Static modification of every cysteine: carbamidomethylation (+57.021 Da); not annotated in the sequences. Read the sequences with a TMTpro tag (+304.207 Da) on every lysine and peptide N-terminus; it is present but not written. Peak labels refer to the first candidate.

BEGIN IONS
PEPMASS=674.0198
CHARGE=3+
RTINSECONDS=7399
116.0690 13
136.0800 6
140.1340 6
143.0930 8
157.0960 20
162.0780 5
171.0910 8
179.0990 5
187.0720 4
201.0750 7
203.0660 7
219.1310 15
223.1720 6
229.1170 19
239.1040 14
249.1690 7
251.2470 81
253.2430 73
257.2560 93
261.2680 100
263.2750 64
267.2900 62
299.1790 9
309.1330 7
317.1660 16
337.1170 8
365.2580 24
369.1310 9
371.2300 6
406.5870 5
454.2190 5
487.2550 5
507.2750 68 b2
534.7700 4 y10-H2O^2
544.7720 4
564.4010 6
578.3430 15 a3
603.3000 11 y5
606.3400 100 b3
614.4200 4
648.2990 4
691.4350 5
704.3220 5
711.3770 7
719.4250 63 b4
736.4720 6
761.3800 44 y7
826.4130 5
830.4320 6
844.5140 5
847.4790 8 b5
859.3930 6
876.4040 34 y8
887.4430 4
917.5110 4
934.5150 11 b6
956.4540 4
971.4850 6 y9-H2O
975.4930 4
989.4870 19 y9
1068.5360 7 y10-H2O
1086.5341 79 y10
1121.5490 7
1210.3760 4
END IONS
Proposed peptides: {"SDVLQSPLDSAARDEL": "99%"}
Molecular formula: C79[13C]7H143N21[15N]2O32
Matched intensity: 37%
Cleavages seen: 9 of 15
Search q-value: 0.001
Measured neutral mass: 2019.038 Da
Cleavage: one end was not made by the enzyme
Order not shown by the fragments: S1-D2, S10-A11, A12-L16

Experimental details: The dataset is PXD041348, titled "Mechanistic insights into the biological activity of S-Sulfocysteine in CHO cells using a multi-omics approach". The sample was prepared from Cricetulus griseus. Recorded for this sample: run type: fraction series; strain: CHO-K1 GS; material: cells; extract: tryptic peptides, high pH reversed-phase fraction; fraction: fraction 1. Proteins were subjected to digestion with trypsin. The mass spectrometer used for acquisition was timsTOF Pro.